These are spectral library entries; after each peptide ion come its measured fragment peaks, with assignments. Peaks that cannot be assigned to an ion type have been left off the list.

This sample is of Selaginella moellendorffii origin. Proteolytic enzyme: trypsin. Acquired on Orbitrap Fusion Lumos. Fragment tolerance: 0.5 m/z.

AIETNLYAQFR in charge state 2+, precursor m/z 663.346
322.32 (99) = y2
450.38 (160) = y3
511.41 (71) = b5-H2O
521.47 (376) = y4
522.44 (76) = y4 iso1
529.39 (81) = b5
571.56 (212) = y9++
624.45 (82) = b6-H2O
625.44 (138) = b6-NH3
642.49 (431) = b6
643.54 (107) = b6 iso1
654.75 (853) = p-H2O++
684.55 (1000) = y5
685.55 (258) = y5 iso1
787.57 (100) = b7-H2O
788.62 (207) = b7-NH3
797.70 (262) = y6
798.70 (105) = y6 iso1
805.59 (156) = b7
806.58 (75) = b7 iso1
859.64 (80) = b8-NH3
876.69 (111) = b8
911.64 (194) = y7
912.64 (82) = y7 iso1
1004.73 (160) = b9
1005.70 (69) = b9 iso1
1012.74 (286) = y8
1013.68 (125) = y8 iso1
1141.84 (199) = y9
1142.86 (72) = y9 iso1
1151.87 (98) = b10
ID confidence: 99%

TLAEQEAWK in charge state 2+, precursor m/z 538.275
187.20 (102) = a2
215.21 (98) = b2
286.28 (28) = b3
333.26 (27) = y2
404.33 (20) = y3
431.49 (53) = y7++
487.95 (26) = y8++
525.56 (21) = b5-H2O
526.35 (24) = b5-NH3
529.20 (163) = p-H2O++
661.45 (89) = y5
662.44 (27) = y5 iso1
743.57 (31) = b7
790.55 (126) = y6
791.54 (52) = y6 iso1
861.60 (1000) = y7
862.58 (443) = y7 iso1
911.66 (24) = b8-H2O
929.70 (53) = b8
930.64 (23) = b8 iso1
ID confidence: 99%